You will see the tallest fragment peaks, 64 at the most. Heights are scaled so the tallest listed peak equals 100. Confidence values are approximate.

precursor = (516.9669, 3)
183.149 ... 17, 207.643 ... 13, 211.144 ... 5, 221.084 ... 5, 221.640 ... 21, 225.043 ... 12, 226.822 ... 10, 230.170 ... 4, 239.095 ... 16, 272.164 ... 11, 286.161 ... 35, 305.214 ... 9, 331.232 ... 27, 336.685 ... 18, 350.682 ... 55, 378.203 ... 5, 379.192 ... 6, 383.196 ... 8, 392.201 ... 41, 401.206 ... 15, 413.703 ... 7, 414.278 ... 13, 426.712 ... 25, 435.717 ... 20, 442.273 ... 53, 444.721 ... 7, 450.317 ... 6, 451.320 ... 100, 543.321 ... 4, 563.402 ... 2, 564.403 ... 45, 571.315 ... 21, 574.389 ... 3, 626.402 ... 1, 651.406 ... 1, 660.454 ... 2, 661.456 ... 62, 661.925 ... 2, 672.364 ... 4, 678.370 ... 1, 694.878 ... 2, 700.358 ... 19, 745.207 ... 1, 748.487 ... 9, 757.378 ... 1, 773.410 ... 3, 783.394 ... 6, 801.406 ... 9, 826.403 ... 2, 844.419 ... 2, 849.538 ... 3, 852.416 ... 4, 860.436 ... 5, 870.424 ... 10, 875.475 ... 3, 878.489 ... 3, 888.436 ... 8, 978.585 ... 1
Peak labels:
internal PI-CO: 183.149
internal PI: 211.144
b1++: 221.640
b2++: 286.161
cleaved tag: 305.214
y3++: 331.232
b3++: 350.682
b4-H2O++: 392.201
b4++: 401.206
a1: 414.278
b5-H2O++: 435.717
b1: 442.273
b5++: 444.721
y1: 451.320
a2: 543.321
y2: 564.403
b2: 571.315
y3: 661.456
a3: 672.364
b3: 700.358
y4: 748.487
a4: 773.410
b4-H2O: 783.394
b4: 801.406
y5: 849.538
b5-H2O: 870.424
b5: 888.436
y6: 978.585
Likeliest peptide: [+304.2071]-HEETSPIK[+304.2071]
Probability: 99%
Modifications: a TMTpro tag on the N-terminus and a TMTpro tag on K8
Explained intensity: 78%
Backbone bonds with an ion: 7 of 7
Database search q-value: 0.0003
From protein: Hydrolase, alpha/beta fold family (Bd2417, Q6MKH5)
Residues: 48-55

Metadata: The sample was sourced from Bdellovibrio bacteriovorus HD100. Sample details: strain: HD100 and K-12 MG1655; material: cell pellet; genotype: wild type; medium: Ca/HEPES buffer. Proteolysis: trypsin. Spectra were acquired on Orbitrap Fusion Lumos.